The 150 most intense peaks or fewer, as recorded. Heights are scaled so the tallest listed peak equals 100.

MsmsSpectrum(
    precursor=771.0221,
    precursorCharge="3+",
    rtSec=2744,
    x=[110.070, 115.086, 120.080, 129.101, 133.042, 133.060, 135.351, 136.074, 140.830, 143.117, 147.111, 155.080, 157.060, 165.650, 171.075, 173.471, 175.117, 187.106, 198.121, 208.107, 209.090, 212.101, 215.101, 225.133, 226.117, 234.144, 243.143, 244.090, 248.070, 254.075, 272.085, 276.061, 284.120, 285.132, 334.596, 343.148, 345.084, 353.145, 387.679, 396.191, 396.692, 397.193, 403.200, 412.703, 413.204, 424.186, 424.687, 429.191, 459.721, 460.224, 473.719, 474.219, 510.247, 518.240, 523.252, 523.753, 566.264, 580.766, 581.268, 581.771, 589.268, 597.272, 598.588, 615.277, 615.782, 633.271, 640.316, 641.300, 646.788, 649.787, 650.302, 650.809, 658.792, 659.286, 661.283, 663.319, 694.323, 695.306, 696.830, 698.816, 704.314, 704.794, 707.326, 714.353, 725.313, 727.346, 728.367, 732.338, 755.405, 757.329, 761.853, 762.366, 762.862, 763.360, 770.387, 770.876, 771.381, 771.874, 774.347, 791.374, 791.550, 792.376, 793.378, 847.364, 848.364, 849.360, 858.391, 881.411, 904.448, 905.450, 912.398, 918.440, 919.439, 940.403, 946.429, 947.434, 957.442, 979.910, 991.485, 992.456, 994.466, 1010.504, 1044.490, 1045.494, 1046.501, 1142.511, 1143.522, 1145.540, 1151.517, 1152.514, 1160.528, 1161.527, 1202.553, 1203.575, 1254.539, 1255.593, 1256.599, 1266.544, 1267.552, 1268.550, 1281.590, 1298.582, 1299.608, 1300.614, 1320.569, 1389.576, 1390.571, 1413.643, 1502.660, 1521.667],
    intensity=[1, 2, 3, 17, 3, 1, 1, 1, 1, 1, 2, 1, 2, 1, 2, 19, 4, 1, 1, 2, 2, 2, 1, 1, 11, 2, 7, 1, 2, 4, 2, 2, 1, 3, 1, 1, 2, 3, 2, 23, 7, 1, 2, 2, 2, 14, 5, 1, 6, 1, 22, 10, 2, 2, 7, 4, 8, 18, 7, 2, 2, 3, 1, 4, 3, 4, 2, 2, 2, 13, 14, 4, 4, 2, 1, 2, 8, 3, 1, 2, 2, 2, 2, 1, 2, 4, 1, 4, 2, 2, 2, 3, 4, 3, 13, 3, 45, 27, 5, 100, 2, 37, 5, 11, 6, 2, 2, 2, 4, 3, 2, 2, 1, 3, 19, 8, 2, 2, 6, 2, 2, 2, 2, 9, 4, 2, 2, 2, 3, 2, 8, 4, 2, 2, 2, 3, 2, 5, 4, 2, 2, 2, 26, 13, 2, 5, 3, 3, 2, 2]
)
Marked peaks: 175.117 y1 +R; 403.200 y3 +NN; 566.264 y4 +Y; 694.323 y5 +Q; 791.374 y6 +P; 396.191 y6²⁺; 904.448 y7 +I; 991.485 y8 +S; 1151.517 y9 +C[Carbamidomethyl]; 1266.544 y10 +D; 518.240 b5; 633.271 b6 +D; 732.338 b7 +V; 847.364 b8 +D; 424.186 b8²⁺; 946.429 b9 +V; 473.719 b9²⁺; 1045.494 b10 +V; 523.252 b10²⁺; 1160.528 b11 +D; 580.766 b11²⁺; 1320.569 b12 +C[Carbamidomethyl]; 774.347 y6-NH3; 387.679 y6-NH3²⁺; 1142.511 b11-H2O; 1389.576 b13-H2O; 1502.660 b14-H2O; 115.086 a2; 918.440 a9; 187.106 DV-CO internal; 198.121 PQ-CO internal; 215.101 DV internal; 226.117 PQ internal; 248.070 C[Carbamidomethyl]S internal; 276.061 DC[Carbamidomethyl] internal; 110.070 immonium H; 133.042 immonium C(cam); 136.074 immonium Y; 396.692 y6²⁺ iso1; 397.193 y6²⁺ iso2; 424.687 b8²⁺ iso1; 474.219 b9²⁺ iso1; 523.753 b10²⁺ iso1; 581.268 b11²⁺ iso1; 581.771 b11²⁺ iso2; 792.376 y6 iso1; 793.378 y6 iso2; 848.364 b8 iso1; 849.360 b8 iso2; 905.450 y7 iso1; 919.439 a9 iso1; 947.434 b9 iso1; 1046.501 b10 iso1; 1143.522 b11-H2O iso1; 1152.514 y9 iso1; 1161.527 b11 iso1; 1267.552 y10 iso1; 1268.550 y10 iso2; 1390.571 b13-H2O iso1
Candidate sequences:
- AAHTHDVDVVDC[Carbamidomethyl]SIPQYNNR (99%)
Modified residues: carbamidomethylation on C12
Mass error: -0.1 ppm
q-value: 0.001
From protein: Cytochrome c oxidase subunit 4 (H4Q32_020057, A0ABQ8LGK2)
Residues: 27-46
Organism: Labeo rohita
Neutral mass: 2310.044 Da
Cleavage: one end was not made by the enzyme
Order not fixed by the main ion series: A1-H5

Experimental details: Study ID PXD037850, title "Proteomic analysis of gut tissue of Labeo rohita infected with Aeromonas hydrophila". Species sampled: Labeo rohita. Recorded for this sample: material: intestine tissue; treatment: vehicle (PBS injection); time: 48 hours post infection. Protein cleavage by trypsin. Instrument: Orbitrap Fusion; fragmentation: HCD.